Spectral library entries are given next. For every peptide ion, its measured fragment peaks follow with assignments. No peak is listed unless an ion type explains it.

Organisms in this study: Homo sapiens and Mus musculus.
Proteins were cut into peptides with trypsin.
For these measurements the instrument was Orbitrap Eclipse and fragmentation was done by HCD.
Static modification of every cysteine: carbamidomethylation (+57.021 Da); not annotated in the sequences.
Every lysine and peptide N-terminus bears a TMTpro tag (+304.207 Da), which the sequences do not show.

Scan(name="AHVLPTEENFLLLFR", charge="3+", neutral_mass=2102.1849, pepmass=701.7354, peaks={120.081: (127, "Imm-F"), 171.112: (90, "int(PT-CO)"), 175.119: (143, "y1"), 181.097: (78, "int(PT-H2O)"), 199.108: (72, "int(PT)"), 211.144: (41, "int(LP)"), 257.159: (624, "b2^2"), 261.160: (40, "int(FL)"), 305.161: (78, "y2-NH3"), 305.214: (121, "tag ion"), 306.693: (149, "b3^2"), 322.186: (37, "y2"), 328.150: (35, "int(PTE)"), 348.257: (138, "a1"), 363.236: (38, "b4^2"), 376.252: (690, "b1"), 435.272: (43, "y3"), 485.315: (178, "a2"), 513.310: (999, "b2"), 548.355: (61, "y4"), 584.383: (105, "a3"), 612.378: (205, "b3"), 661.437: (68, "y5"), 725.464: (80, "b4"), 922.551: (51, "y7"), 1051.591: (45, "y8"), 1180.632: (51, "y9"), 1181.638: (122, "b8"), 1182.642: (132, "b8+i"), 1281.681: (43, "y10")})
Conf.: near certain

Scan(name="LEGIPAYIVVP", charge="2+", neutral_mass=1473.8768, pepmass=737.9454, peaks={136.076: (404, "Imm-Y"), 141.102: (55, "int(PA-CO)"), 169.097: (152, "int(PA)"), 215.139: (36, "y2"), 249.160: (33, "int(YI-CO)"), 277.155: (25, "int(YI)"), 305.215: (59, "tag ion"), 332.161: (131, "int(PAY)"), 418.299: (77, "b1"), 445.244: (21, "int(IPAY)"), 547.342: (53, "b2"), 604.362: (283, "b3"), 689.452: (161, "a4"), 699.436: (46, "b4-H2O"), 717.446: (999, "b4"), 814.497: (27, "b5"), 857.540: (33, "a6"), 885.535: (555, "b6"), 1020.603: (51, "a7"), 1048.598: (245, "b7"), 1161.682: (41, "b8")})
Conf.: near certain

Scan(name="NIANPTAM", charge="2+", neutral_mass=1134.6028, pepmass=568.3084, peaks={145.097: (21, "int(TA-CO)"), 150.058: (150, "y1"), 155.082: (37, "int(TA-H2O)"), 171.113: (194, "int(PT-CO)"), 173.092: (55, "int(TA)"), 181.097: (303, "int(PT-H2O)"), 186.087: (44, "int(AN)"), 199.108: (111, "int(PT)"), 212.103: (37, "int(NP)"), 221.096: (77, "y2"), 252.134: (96, "int(PTA-H2O)"), 270.145: (32, "int(PTA)"), 305.215: (36, "tag ion"), 322.142: (27, "y3"), 391.263: (37, "a1"), 401.186: (14, "y4-H2O"), 419.197: (61, "y4"), 419.258: (653, "b1"), 504.347: (215, "a2"), 532.342: (912, "b2"), 575.384: (87, "a3"), 586.352: (14, "b3-NH3"), 603.379: (883, "b3"), 689.427: (161, "a4"), 700.395: (41, "b4-NH3"), 717.422: (999, "b4")})
Conf.: near certain

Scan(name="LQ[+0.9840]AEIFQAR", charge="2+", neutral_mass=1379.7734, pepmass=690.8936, peaks={120.081: (430, "Imm-F"), 158.092: (195, "y1-NH3"), 175.119: (769, "y1"), 229.129: (68, "y2-NH3"), 246.156: (138, "y2"), 305.214: (397, "tag ion"), 314.171: (113, "int(AEI)"), 330.130: (192, "int(Q[+0.9840]AE)"), 357.188: (114, "y3-NH3"), 374.214: (170, "y3"), 389.218: (117, "int(IFQ)"), 390.303: (256, "a1"), 418.298: (487, "b1"), 460.254: (72, "int(IFQA)"), 504.256: (111, "y4-NH3"), 521.282: (197, "y4"), 547.341: (197, "b2"), 618.378: (275, "b3"), 634.367: (581, "y5"), 719.424: (129, "a4"), 747.420: (999, "b4"), 763.408: (116, "y6"), 832.508: (90, "a5"), 834.445: (570, "y7"), 860.503: (495, "b5"), 963.487: (269, "y8"), 1007.567: (132, "b6")})
Conf.: near certain

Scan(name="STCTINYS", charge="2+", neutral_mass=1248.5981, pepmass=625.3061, peaks={136.076: (985, "Imm-Y"), 228.134: (63, "int(IN)"), 250.119: (448, "int(NY-CO)"), 251.103: (37, "y2-H2O"), 269.113: (139, "y2"), 278.114: (107, "int(NY)"), 305.215: (84, "tag ion"), 364.252: (32, "a1"), 365.146: (35, "y3-H2O"), 392.247: (317, "b1"), 465.300: (54, "a2"), 475.284: (128, "b2-H2O"), 493.295: (429, "b2"), 635.315: (78, "b3-H2O"), 653.325: (669, "b3"), 726.378: (347, "a4"), 736.363: (665, "b4-H2O"), 754.373: (999, "b4"), 839.462: (144, "a5"), 849.446: (73, "b5-H2O"), 867.456: (177, "b5"), 953.505: (40, "a6"), 981.499: (181, "b6")})
Conf.: near certain